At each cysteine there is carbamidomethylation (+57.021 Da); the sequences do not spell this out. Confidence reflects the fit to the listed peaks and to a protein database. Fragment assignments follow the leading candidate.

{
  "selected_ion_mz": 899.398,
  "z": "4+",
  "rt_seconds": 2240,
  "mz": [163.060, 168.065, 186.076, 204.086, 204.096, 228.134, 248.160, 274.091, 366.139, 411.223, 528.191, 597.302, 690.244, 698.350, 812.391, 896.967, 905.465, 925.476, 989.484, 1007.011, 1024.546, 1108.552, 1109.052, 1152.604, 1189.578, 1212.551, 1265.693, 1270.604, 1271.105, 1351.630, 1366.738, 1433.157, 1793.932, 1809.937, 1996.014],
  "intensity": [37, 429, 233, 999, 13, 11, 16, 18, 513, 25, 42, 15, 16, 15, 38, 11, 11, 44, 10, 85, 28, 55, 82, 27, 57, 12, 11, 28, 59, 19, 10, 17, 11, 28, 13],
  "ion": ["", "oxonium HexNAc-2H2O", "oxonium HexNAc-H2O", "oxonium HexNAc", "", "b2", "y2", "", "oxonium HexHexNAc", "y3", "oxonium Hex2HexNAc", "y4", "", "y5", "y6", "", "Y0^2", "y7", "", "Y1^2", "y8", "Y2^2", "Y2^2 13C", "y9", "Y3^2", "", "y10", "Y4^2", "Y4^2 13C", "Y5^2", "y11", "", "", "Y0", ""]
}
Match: LN(+1784.63)DTTLQVLNTWYTK
Confidence: fairly high
Modified residues: an N-glycan of composition HexNAc4Hex6 on N2
Chemical formula: C150H240N24O76
Calculated monoisotopic mass: 3593.5653 Da
Intensity explained: 95%
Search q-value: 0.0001

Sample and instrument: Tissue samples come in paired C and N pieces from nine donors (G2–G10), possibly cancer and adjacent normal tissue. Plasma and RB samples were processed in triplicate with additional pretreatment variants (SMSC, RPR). The digestion used trypsin. Fragmented using HCD.